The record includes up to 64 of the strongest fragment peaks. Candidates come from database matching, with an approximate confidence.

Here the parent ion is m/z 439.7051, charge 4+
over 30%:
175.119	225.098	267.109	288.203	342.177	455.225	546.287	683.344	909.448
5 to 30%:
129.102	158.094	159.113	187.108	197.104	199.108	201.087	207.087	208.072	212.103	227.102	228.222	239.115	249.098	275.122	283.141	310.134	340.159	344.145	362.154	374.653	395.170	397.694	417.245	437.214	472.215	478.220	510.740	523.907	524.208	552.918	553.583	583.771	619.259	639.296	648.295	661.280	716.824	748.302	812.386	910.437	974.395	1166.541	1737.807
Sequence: VSHHEGAEPEHEELR
ID confidence: very high
PTMs: none
Molecular formula: C73H110N24O27
Monoisotopic mass: 1754.7972 Da
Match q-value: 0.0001
From protein: Uncharacterized protein (MXAN_4506, Q1D3U8)
Location: 62-76
Neutral mass: 1754.791 Da
Stretches of unproven order: G6-E8
Peak annotations: 158.094 (y(1)-NH3); 159.113 (a(2)); 175.119 (y(1)); 187.108 (b(2)); 197.104 (SH-CO internal); 199.108 (EP-CO internal); 201.087 (AE internal); 207.087 (SH-H2O internal); 225.098 (SH internal); 227.102 (EP internal); 239.115 (HE-CO internal); 249.098 (HE-H2O internal); 267.109 (HE internal); 288.203 (y(2)); 342.177 (y(5)++); 344.145 (SHH-H2O internal); 362.154 (SHH internal); 395.170 (HEGA internal); 397.694 (y(6)-H2O++); 417.245 (y(3)); 455.225 (y(7)++); 478.220 (y(12)+++); 510.740 (y(8)-H2O++); 523.907 (y(13)+++); 546.287 (y(4)); 552.918 (y(14)+++); 583.771 (y(10)++); 639.296 (y(11)-H2O++); 648.295 (y(11)++); 661.280 (b(12)-H2O++); 683.344 (y(5)); 716.824 (y(12)++); 812.386 (y(6)); 909.448 (y(7)); 1166.541 (y(10))

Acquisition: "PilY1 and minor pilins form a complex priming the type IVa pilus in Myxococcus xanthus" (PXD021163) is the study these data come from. Species sampled: Myxococcus xanthus DK 1622. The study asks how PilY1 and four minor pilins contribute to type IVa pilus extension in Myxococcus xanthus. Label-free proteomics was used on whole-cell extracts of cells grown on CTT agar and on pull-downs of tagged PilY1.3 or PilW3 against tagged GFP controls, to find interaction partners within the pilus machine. Experimental condition: strain: DK1622 derivative. The protease here was trypsin. Data were collected on Q Exactive.